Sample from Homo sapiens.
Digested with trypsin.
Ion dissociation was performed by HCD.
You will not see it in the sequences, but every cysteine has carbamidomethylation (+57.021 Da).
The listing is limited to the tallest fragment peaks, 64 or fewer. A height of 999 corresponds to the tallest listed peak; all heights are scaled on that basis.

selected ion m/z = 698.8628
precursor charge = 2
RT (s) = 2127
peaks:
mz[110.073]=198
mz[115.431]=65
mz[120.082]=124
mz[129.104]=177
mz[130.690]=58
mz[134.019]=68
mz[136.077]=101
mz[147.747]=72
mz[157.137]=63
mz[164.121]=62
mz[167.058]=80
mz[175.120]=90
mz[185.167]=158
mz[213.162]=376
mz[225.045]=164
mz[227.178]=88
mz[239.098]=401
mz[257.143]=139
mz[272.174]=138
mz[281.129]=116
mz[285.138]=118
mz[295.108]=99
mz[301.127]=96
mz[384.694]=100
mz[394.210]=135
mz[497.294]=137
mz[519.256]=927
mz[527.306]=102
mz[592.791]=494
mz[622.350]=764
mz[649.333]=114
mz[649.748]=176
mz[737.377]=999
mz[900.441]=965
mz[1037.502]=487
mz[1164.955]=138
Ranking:
1) VLFHYN[+0.9840]GHGVPR (99%)
Modifications: deamidation on N6
Calculated monoisotopic mass: 1395.7048 Da
Precursor mass error: +4.5 ppm
Cleavages seen: 8 of 11
Organism: Homo sapiens
Precursor neutral mass: 1395.711 Da
Matched peaks: 110.073 [Imm-H]; 120.082 [Imm-F]; 136.077 [Imm-Y]; 175.120 [y1]; 185.167 [a2]; 213.162 [b2]; 257.143 [internal-FH-CO]; 272.174 [y2]; 285.138 [internal-FH]; 497.294 [b4]; 519.256 [y9++]; 592.791 [y10++]; 622.350 [y6]; 649.333 [y11++]; 737.377 [y7]; 900.441 [y8]; 1037.502 [y9]